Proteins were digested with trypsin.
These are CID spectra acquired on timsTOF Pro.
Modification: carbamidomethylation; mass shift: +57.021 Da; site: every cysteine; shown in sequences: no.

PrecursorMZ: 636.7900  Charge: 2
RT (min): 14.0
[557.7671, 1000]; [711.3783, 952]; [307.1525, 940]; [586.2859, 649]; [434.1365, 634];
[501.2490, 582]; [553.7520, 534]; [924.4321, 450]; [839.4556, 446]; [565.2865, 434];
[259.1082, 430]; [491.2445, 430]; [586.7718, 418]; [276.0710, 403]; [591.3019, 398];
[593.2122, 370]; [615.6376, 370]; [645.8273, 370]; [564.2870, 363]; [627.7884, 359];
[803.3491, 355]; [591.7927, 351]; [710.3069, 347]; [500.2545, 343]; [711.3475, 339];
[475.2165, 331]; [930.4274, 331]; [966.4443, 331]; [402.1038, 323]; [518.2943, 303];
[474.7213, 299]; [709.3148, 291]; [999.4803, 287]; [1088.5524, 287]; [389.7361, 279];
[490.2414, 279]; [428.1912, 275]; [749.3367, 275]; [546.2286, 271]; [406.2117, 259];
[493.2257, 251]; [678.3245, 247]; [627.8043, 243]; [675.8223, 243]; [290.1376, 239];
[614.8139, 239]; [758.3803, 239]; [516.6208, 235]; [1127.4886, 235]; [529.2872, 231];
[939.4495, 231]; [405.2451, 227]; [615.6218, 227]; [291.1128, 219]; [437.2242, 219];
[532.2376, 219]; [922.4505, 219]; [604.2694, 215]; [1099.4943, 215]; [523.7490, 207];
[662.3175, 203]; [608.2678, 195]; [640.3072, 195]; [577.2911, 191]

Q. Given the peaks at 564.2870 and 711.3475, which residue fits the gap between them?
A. With a residue mass of 147.0684, phenylalanine (F) matches the gap of 147.0605.

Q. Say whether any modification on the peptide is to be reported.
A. No, there is none to report.

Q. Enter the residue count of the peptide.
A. Its length is 11 residues.

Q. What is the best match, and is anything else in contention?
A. TGDCKFGTVCK
ID confidence: 0.99

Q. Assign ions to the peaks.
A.
406.2117  y3
434.1365  b4
474.7213  b9-H2O++
475.2165  b9-NH3++
490.2414  y4-NH3
491.2445  y8-H2O++
557.7671  y9++
564.2870  y5
627.7884  precursor-H2O++
709.3148  b6
711.3475  y6
839.4556  y7
966.4443  b9
999.4803  y8

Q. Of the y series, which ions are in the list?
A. y3, y5, y6, y7, y8 and y9.

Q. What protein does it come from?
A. Zinc finger CCCH domain-containing protein 57 (ZFN3, Q8L7N8), residues 255 to 265; it is shared, with other genes numbering 4.